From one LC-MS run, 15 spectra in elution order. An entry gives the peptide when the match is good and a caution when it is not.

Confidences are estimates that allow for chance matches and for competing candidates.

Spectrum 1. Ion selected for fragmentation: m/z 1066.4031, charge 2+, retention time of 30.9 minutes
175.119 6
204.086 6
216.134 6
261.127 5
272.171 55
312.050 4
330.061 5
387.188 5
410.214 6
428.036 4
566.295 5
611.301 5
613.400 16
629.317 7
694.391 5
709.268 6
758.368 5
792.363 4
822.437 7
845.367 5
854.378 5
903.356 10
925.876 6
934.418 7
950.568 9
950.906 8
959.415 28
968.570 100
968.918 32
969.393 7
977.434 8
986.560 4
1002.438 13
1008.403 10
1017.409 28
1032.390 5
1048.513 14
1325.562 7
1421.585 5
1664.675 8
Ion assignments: y1 = 175.119, y2 = 272.171, b4 = 387.188, y6-H3PO4 = 709.268, b7 = 758.368, y8-H3PO4 = 903.356, b9 = 1002.438, precursor-H3PO4^2 = 1017.409, y9-H3PO4 = 1032.390, b12 = 1325.562
Assignment: IDASKNEEDEGHSNS(+79.97)S(+79.97)PR
Confidence: weak, 45%
Close rivals: IDASKNEEDEGHS(+79.97)NSS(+79.97)PR (weak, 40%)
These differ only in where the modification sits.

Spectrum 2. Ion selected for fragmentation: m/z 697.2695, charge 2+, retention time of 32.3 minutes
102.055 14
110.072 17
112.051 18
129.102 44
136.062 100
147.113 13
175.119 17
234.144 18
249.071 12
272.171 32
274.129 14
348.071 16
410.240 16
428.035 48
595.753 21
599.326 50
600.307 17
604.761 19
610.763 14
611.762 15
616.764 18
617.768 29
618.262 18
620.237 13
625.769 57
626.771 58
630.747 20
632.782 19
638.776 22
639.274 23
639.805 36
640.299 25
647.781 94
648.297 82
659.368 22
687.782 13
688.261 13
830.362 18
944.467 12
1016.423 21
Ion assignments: Imm-E = 102.055, y2 = 249.071, b5 = 600.307, b11^2 = 630.747, precursor-H2O^2 = 688.261, b7 = 830.362, b9 = 1016.423
Assignment: KRDAEDDGEEDD
Confidence: strong, 90%
Modifications: none
Chemical formula: C52H80N16O29
Order not fixed by the main ion series: K1-E5, G8-E9

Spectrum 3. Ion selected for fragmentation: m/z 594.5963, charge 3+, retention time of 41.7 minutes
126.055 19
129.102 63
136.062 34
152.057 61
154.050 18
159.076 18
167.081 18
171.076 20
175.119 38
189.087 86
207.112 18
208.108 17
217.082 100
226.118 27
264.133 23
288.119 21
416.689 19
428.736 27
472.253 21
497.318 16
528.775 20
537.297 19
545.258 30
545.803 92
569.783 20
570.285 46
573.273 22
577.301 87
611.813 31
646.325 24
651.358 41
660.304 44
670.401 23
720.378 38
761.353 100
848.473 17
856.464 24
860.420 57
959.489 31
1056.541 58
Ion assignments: int. AS = 159.076, y1 = 175.119, a2 = 189.087, b2 = 217.082, b3 = 288.119, y10^2 = 528.775, y5 = 573.273, y11^2 = 577.301, y12-H3PO4^2 = 611.813, y6 = 660.304, y7 = 761.353, y8 = 860.420, y9 = 959.489, y10 = 1056.541
Assignment: SEASSS(+79.97)PPVVTSSSHSR
Confidence: strong, 90%
Modifications: phosphorylation on S6
Chemical formula: C68H113N22O32P
Order not fixed by the main ion series: S1-E2, S4-S6, S13-S16

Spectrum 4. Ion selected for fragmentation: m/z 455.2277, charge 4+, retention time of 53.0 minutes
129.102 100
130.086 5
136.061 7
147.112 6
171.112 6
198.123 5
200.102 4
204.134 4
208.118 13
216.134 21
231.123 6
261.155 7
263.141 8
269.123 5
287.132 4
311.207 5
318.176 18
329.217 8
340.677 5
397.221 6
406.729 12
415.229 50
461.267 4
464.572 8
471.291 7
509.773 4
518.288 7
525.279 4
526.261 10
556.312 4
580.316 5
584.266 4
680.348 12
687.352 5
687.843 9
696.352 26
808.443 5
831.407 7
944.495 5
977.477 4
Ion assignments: y1-H2O = 129.102, y1-NH3 = 130.086, y1 = 147.112, int. IG = 171.112, b2-H2O = 198.123, y2 = 204.134, y5^2 = 208.118, b2 = 216.134, y3 = 261.155, int. PGGG = 269.123, b3-H2O = 311.207, y4 = 318.176, b3 = 329.217, y7^2 = 340.677, y5 = 415.229, y9^2 = 461.267, y10-NH3^2 = 509.773, y10^2 = 518.288, y6-NH3 = 526.261, b6-H3PO4 = 556.312, y7 = 680.348, y14-H3PO4^2 = 696.352, y8 = 808.443
Assignment: SKIGS(+79.97)TENLKHQPGGGK
Confidence: weak, 60%
Close rivals: SKIGST(+79.97)ENLKHQPGGGK (very weak, 35%)
These differ only in where the modification sits.

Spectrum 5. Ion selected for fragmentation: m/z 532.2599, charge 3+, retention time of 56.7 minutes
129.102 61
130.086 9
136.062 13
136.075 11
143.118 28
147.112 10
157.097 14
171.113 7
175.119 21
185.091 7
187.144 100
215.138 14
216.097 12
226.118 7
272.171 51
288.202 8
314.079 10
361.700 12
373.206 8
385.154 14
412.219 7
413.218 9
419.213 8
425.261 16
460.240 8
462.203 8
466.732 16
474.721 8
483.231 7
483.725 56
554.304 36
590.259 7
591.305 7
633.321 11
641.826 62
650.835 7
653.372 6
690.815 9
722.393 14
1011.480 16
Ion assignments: y1 = 175.119, a2 = 187.144, b2 = 215.138, y2 = 272.171, b4-H2O = 412.219, y8-H3PO4^2 = 413.218, y8^2 = 462.203, y11-H3PO4^2 = 591.305, y12-H3PO4^2 = 641.826, y12^2 = 690.815
Assignment: TITNLEGSPSRS(+79.97)PR
Confidence: moderate, 70%
Close rivals: TITNLEGS(+79.97)PSRSPR (very weak, 15%)
These differ only in where the modification sits.

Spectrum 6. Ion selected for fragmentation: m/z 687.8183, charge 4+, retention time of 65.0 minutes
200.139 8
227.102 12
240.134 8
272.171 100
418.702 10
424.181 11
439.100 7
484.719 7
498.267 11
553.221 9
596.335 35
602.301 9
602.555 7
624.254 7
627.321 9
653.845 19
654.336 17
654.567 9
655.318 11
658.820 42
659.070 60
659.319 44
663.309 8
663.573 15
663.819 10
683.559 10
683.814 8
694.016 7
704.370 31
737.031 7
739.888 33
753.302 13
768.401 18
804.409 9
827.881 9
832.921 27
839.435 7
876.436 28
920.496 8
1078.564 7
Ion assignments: int. PE = 227.102, y2 = 272.171, y4 = 498.267, y11^2 = 596.335, y18^3 = 627.321, y12^2 = 653.845, precursor-NH3^4 = 683.559, precursor-NH3^4 iso1 = 683.814, y20^3 = 694.016, y13^2 = 704.370, y21^3 = 737.031, y14^2 = 739.888, y15^2 = 804.409, y16^2 = 832.921, y17^2 = 876.436
Assignment: EDS(+79.97)KEAEKSGEATDGARPQALPEPR
Confidence: very strong, 98%
Modifications: phosphorylation on S3
Chemical formula: C109H179N34O47P
Order not fixed by the main ion series: E1-K4, A6-E7, G15-L21, P22-E23, P24-R25

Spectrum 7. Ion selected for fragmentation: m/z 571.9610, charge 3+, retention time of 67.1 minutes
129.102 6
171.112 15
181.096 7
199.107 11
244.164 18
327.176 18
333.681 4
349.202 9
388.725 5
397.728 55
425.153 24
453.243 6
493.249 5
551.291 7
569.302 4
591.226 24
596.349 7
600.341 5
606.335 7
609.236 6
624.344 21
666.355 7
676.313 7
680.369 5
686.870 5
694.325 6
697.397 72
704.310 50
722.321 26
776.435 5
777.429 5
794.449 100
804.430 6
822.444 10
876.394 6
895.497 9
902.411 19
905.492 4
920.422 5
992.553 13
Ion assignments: y1-H2O = 129.102, int. TP-CO = 171.112, int. TP-H2O = 181.096, int. TP = 199.107, y2 = 244.164, b3-H3PO4 = 327.176, y6^2 = 349.202, y7-H2O^2 = 388.725, y7^2 = 397.728, b3 = 425.153, int. PPARE = 551.291, b5-H2O = 591.226, y5 = 600.341, b5 = 609.236, b6-H3PO4 = 624.344, y6-NH3 = 680.369, b13-H3PO4^2 = 686.870, a6 = 694.325, y6 = 697.397, b6-H2O = 704.310, b6 = 722.321, y7-H2O = 776.435, y7-NH3 = 777.429, y7 = 794.449, b8-H3PO4 = 822.444, y8 = 895.497, b8-H2O = 902.411, b8 = 920.422, y9 = 992.553
Assignment: S(+79.97)RTPSLPTPPAREPK
Confidence: moderate, 65%
Close rivals: SRT(+79.97)PSLPTPPAREPK (very weak, 30%)
These differ only in where the modification sits.
Protein's organism: Macaca mulatta

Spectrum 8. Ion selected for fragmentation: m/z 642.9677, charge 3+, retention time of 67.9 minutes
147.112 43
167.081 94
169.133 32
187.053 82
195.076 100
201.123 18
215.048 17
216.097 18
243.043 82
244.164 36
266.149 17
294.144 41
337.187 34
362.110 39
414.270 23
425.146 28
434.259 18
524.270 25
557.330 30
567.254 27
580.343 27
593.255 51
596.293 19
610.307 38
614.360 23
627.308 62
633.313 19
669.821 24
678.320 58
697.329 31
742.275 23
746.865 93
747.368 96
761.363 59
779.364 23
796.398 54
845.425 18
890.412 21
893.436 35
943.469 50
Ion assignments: y1 = 147.112, b4-H3PO4 = 337.187, y4 = 524.270, precursor-H3PO4^3 = 610.307, y11^2 = 697.329, y12^2 = 746.865, y12^2 iso1 = 747.368, y13^2 = 796.398
Assignment: AS(+79.97)PVVEDRPEKDFTEK
Confidence: strong, 90%
Modifications: phosphorylation on S2
Chemical formula: C80H128N21O32P
Protein's organism: Macaca mulatta
Order not fixed by the main ion series: A1-P3, E6-D12, F13-E15

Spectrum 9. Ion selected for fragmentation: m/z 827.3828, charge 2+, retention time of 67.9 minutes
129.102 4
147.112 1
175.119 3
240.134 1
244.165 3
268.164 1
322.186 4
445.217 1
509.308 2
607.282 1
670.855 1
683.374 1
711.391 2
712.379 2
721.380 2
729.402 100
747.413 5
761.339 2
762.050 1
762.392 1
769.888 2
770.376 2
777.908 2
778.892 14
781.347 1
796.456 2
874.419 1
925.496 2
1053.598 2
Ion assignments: y1-H2O = 129.102, y1 = 147.112, y2 = 244.165, y5-H3PO4 = 509.308, y5 = 607.282, y13-H3PO4^2 = 670.855, y7-H3PO4 = 683.374, y14-H3PO4^2 = 721.380, y7 = 781.347, y8-H3PO4 = 796.456, y9-H3PO4 = 925.496, y10-H3PO4 = 1053.598
Assignment: NTSAEKELSSPVS(+79.97)PK
Confidence: strong, 85%
Modifications: phosphorylation on S13
Chemical formula: C66H113N18O29P
Order not fixed by the main ion series: N1-L8, P11-S13

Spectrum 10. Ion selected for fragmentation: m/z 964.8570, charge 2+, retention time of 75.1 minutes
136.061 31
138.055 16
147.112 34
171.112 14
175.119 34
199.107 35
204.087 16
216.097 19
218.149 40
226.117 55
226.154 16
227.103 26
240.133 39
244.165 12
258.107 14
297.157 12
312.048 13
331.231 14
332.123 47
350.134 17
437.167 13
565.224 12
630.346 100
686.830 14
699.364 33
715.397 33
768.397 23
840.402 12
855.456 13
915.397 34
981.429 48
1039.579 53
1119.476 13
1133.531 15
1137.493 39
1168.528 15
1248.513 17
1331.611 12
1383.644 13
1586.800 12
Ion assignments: y1 = 147.112, y2 = 218.149, y3 = 331.231, b3-H2O = 332.123, b3 = 350.134, b4 = 437.167, b5 = 565.224, y6 = 630.346, y7-H3PO4 = 699.364, y9 = 981.429, y11-H3PO4 = 1137.493
Assignment: DSFSQESS(+79.97)PSS(+79.97)PSDLAK
Confidence: moderate, 70%
Close rivals: DSFSQES(+79.97)SPSS(+79.97)PSDLAK (very weak, 15%)
These differ only in where the modification sits.

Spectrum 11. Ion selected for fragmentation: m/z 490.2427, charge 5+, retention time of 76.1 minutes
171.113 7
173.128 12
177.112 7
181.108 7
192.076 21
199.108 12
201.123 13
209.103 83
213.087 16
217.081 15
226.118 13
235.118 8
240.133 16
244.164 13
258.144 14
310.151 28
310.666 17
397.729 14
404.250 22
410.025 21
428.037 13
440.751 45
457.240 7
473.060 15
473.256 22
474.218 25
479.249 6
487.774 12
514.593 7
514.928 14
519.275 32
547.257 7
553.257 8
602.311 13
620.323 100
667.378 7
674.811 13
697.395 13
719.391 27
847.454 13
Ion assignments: int. LG = 171.113, int. VT-CO = 173.128, a2 = 181.108, int. TP = 199.108, int. VT = 201.123, b2 = 209.103, int. TD = 217.081, int. PQ = 226.118, int. PH = 235.118, y2-H2O = 258.144, b3 = 310.151, y5^2 = 310.666, y3 = 404.250, int. TDKE = 474.218, y9-H2O^2 = 479.249, y4 = 519.275, b15^3 = 553.257, y5-H2O = 602.311, y5 = 620.323, y6 = 719.391, y8 = 847.454
Assignment: AHTPQS(+79.97)PHKHLGTQGAVTDKEK
Confidence: moderate, 75%
Close rivals: AHTPQSPHKHLGT(+79.97)QGAVTDKEK (very weak, 10%)
These differ only in where the modification sits.
Protein's organism: Macaca mulatta

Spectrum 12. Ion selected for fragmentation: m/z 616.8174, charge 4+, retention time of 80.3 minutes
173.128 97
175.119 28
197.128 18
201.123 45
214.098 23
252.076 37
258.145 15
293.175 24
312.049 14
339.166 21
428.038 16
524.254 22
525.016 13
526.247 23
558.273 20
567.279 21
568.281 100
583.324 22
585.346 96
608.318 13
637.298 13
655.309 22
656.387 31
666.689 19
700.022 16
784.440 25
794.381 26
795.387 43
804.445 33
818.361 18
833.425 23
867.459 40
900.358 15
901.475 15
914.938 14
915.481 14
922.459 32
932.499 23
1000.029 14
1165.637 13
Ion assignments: a2 = 173.128, y1 = 175.119, b2 = 201.123, y5^2 = 293.175, y12^2 = 583.324, y5 = 585.346, y6 = 656.387, y7 = 784.440, y18-H3PO4^2 = 901.475, y17^2 = 914.938, y12 = 1165.637
Assignment: SLPAPVAQRPDS(+79.97)PGGGLQAPGQKR
Confidence: strong, 90%
Modifications: phosphorylation on S12
Chemical formula: C102H171N34O35P
Protein's organism: Macaca mulatta
Order not fixed by the main ion series: S1-L2, P3-A7, Q8-S12, P13-L17, P20-K23

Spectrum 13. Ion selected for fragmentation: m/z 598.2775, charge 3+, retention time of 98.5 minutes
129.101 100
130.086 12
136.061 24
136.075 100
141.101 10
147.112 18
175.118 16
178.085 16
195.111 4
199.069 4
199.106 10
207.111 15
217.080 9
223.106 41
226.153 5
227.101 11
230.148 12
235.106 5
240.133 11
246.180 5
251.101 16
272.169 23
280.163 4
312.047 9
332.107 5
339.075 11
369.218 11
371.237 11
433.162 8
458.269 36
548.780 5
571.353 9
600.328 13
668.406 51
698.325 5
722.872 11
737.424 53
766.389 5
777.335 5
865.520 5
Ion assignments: Imm-Y = 136.075, y1 = 175.118, int. SE-H2O = 199.069, int. SF-CO = 207.111, int. SE = 217.080, a2 = 223.106, int. TK = 230.148, int. SF = 235.106, b2 = 251.101, y2 = 272.169, int. SED = 332.107, y7-H3PO4^2 = 369.218, y3 = 371.237, y4 = 458.269, y5 = 571.353, y6 = 668.406, y12^2 = 698.325, y13-H3PO4^2 = 722.872, y7-H3PO4 = 737.424, y14-H3PO4^2 = 766.389, y8-H3PO4 = 865.520
Assignment: YSFSEDTKS(+79.97)PLSVPR
Confidence: very strong, 99%
Modifications: phosphorylation on S9
Chemical formula: C76H118N19O29P
Order not fixed by the main ion series: Y1-S2, S4-S9

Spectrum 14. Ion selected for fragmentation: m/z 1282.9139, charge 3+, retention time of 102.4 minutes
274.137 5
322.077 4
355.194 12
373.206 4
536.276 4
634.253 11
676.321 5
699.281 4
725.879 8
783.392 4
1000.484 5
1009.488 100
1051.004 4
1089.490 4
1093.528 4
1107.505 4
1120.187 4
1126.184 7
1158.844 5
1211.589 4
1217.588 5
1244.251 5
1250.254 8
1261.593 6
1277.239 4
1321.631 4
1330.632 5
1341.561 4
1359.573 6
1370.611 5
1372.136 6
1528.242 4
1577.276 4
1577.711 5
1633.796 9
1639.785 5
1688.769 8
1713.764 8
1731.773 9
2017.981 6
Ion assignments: b3 = 274.137, int. PGS(+79.97) = 322.077, b4-H2O = 355.194, b4 = 373.206, int. PGS(+79.97)PSK = 634.253, y6 = 676.321, y12^2 = 725.879, y13^2 = 783.392, y17-H2O^2 = 1000.484, y17^2 = 1009.488, y18-H3PO4^2 = 1051.004, b11-H2O = 1089.490, b11 = 1107.505, precursor-H3PO4^3 = 1250.254, precursor-NH3^3 = 1277.239, y23-H3PO4^2 = 1321.631, y23^2 = 1370.611, y24-H3PO4^2 = 1372.136, y27-H3PO4^2 = 1528.242, b28-NH3^2 = 1577.711, y30-H3PO4^2 = 1688.769, b17-H3PO4 = 1731.773, y17 = 2017.981
Assignment: ATTVPGS(+79.97)PSKTPEEVST(+79.97)PPEEDRLYLQTPTSSER
Confidence: moderate, 80%

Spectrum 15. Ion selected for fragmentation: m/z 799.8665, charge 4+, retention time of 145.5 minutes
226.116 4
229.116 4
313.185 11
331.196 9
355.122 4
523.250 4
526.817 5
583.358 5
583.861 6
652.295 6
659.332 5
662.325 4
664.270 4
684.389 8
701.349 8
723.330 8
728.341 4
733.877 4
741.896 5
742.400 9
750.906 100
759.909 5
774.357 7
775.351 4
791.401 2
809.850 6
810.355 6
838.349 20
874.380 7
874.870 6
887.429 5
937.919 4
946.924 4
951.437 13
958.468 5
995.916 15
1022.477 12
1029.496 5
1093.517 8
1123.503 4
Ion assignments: y4 = 523.250, y5 = 652.295, y6-CH4SO = 659.332, b18^3 = 664.270, y6 = 723.330, y7-CH4SO = 774.357, precursor-H3PO4^4 = 775.351, b15^2 = 809.850, b15^2 iso1 = 810.355, y7 = 838.349, b16^2 = 874.380, b18-H3PO4^2 = 946.924, y8 = 951.437, b18^2 = 995.916, y9 = 1022.477, y10 = 1093.517, b21^2 = 1123.503
Assignment: KKSEPSS(+79.97)PDHGSSTIEQDLAALDAEM(+15.99)TQK
Confidence: weak, 40%
Close rivals: KKS(+79.97)EPSSPDHGSSTIEQDLAALDAEM(+15.99)TQK (very weak, 10%); KKSEPSSPDHGSS(+79.97)TIEQDLAALDAEM(+15.99)TQK (very weak, 10%); KKSEPS(+79.97)SPDHGSSTIEQDLAALDAEM(+15.99)TQK (very weak, 10%)
These differ only in where the modification sits.

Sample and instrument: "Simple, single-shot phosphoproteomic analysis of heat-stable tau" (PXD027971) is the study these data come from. The study covers Macaca mulatta and Rattus norvegicus. Experimental condition: material: dorsolateral prefrontal cortex; time: 25.3 years of age; age group: aged; extract: heat-stable fraction, TiO2 phosphopeptide enrichment. Digested with trypsin. Recorded on Q Exactive.